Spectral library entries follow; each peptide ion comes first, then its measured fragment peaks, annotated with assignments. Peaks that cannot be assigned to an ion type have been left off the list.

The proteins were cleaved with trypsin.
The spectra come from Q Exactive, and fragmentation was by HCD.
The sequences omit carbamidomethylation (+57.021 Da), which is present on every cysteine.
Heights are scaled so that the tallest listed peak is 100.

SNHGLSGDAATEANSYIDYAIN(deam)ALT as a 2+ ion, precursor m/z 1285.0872
2150.97; 40 [b21],
2037.89; 64 [b20],
1966.85; 47 [b19],
1803.77; 38 [b18],
1688.74; 67 [b17],
1575.67; 31 [b16],
1557.65; 19 [b16-18],
1412.60; 23 [b15],
1325.57; 40 [b14],
1211.53; 43 [b13],
1140.49; 44 [b12],
1019.44; 47 [b20(2+)],
1010.43; 36 [b20-18(2+)],
993.44; 13 [b11-18],
983.92; 30 [b19(2+)],
975.41; 21 [b19-17(2+)],
974.92; 16 [b19-18(2+)],
910.40; 46 [b10],
902.39; 48 [b18(2+)],
844.87; 13 [b17(2+)],
839.36; 28 [b9],
836.36; 13 [b17-17(2+)],
779.33; 18 [b16-18(2+)],
768.32; 21 [b8],
706.80; 13 [b15(2+)],
603.33; 27 [y6],
596.28; 13 [b6],
532.30; 100 [y5],
509.25; 17 [b5],
463.22; 23 [int IDYA],
419.21; 36 [y4],
413.24; 15 [int IN(deam)AL],
401.20; 23 [y4-18],
371.19; 26 [int AIN(deam)A],
350.13; 23 [int DYA],
300.15; 62 [int AIN(deam)],
233.15; 23 [y2]
Est. probability: 95%

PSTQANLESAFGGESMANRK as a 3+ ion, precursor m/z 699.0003
1254.59; 24 [y12],
1096.52; 45 [y10],
999.47; 63 [b10],
955.95; 43 [y18(2+)],
949.45; 100 [y9],
905.43; 24 [y17(2+)],
896.92; 17 [y17-17(2+)],
892.43; 35 [y8],
841.40; 63 [b8],
806.38; 30 [y15(2+) M+1],
805.88; 27 [y15(2+)],
712.36; 21 [b7],
706.37; 44 [y6],
692.82; 18 [y13(2+) M+1],
692.32; 18 [y13(2+)],
689.34; 17 [y6-17],
627.80; 22 [y12(2+)],
619.34; 17 [y5],
599.28; 28 [b6],
548.76; 37 [y10(2+)],
488.29; 19 [y4],
475.23; 32 [y9(2+)],
446.72; 18 [y8(2+)],
414.20; 21 [b4],
268.13; 17 [b3-18],
185.09; 25 [b2],
157.10; 21 [a2]
Est. probability: 99%

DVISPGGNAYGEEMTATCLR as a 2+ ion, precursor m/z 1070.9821
1813.79; 16 [y17],
1726.75; 55 [y16],
1515.65; 7 [y13],
1401.61; 15 [y12],
1330.57; 30 [y11],
1167.51; 41 [y10],
981.45; 12 [y8],
907.40; 39 [y17(2+)],
863.88; 100 [y16(2+)],
855.37; 10 [y16-17(2+)],
852.41; 10 [y7],
811.40; 7 [b9],
721.37; 13 [y6],
620.32; 9 [y5],
549.28; 12 [y4],
448.23; 10 [y3],
415.22; 16 [b4],
397.19; 6 [int PGGNA],
328.19; 21 [b3],
326.14; 7 [int PGGN],
215.10; 25 [b2],
201.12; 11 [int IS],
187.11; 16 [a2],
175.12; 14 [y1]
Est. probability: 99%

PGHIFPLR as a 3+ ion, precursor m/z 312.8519
532.32; 6 [y4],
405.22; 13 [b4],
385.26; 44 [y3],
377.23; 8 [a4],
368.23; 3 [y3-17],
292.14; 33 [b3],
288.20; 8 [y2],
211.14; 3 [int PL],
203.12; 2 [b4(2+)],
195.09; 4 [int GH],
193.13; 9 [y3(2+)],
183.15; 3 [int PL-28],
175.12; 24 [y1],
155.08; 2 [b2],
120.08; 69 [imm. F],
112.09; 2 [imm. R-17],
110.07; 25 [imm. H],
86.10; 100 [imm. L/I],
70.07; 39 [imm. P]
Est. probability: 99%